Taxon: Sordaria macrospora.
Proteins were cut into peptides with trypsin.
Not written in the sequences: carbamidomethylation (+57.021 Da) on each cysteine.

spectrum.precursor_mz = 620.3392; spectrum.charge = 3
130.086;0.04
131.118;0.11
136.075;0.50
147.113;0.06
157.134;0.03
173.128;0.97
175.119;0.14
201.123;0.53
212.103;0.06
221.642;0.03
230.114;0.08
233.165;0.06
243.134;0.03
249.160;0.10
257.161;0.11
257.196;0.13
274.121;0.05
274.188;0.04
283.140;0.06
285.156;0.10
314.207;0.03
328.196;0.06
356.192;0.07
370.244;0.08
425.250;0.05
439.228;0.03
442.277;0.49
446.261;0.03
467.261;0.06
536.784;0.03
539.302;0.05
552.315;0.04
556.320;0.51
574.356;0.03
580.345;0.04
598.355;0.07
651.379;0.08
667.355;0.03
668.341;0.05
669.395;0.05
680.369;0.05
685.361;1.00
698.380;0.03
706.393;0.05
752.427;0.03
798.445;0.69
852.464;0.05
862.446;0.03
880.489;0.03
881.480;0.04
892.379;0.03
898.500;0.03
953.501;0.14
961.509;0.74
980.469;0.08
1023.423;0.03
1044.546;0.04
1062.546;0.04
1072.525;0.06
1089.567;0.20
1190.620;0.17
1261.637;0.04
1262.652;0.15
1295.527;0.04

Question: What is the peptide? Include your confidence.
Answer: TVLGGGLATQYIENPAVR
Certainty: 99%

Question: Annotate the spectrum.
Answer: 136.075 (Imm-Y), 173.128 (a2), 175.119 (y1), 201.123 (b2), 212.103 (NP internal), 221.642 (y4^2), 230.114 (TQ internal), 243.134 (IE internal), 257.161 (y2-NH3), 274.188 (y2), 283.140 (NPA internal), 285.156 (LGGG internal), 314.207 (b3), 328.196 (y3-NH3), 425.250 (y4-NH3), 442.277 (y4), 467.261 (b6-H2O), 556.320 (y5), 580.345 (b7-H2O), 598.355 (b7), 651.379 (b8-H2O), 667.355 (y6-H2O), 668.341 (y6-NH3), 669.395 (b8), 685.361 (y6), 752.427 (b9-H2O), 798.445 (y7), 880.489 (b10-H2O), 881.480 (b10-NH3), 898.500 (b10), 961.509 (y8), 1089.567 (y9), 1190.620 (y10)

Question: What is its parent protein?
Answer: Interferon-related developmental regulator N-terminal domain-containing protein (SMACR_07832, A0A8S8ZRL4), residues 427 to 444.

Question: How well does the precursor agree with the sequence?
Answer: Using the theoretical m/z of 620.3389, one obtains an error of +0.5 ppm.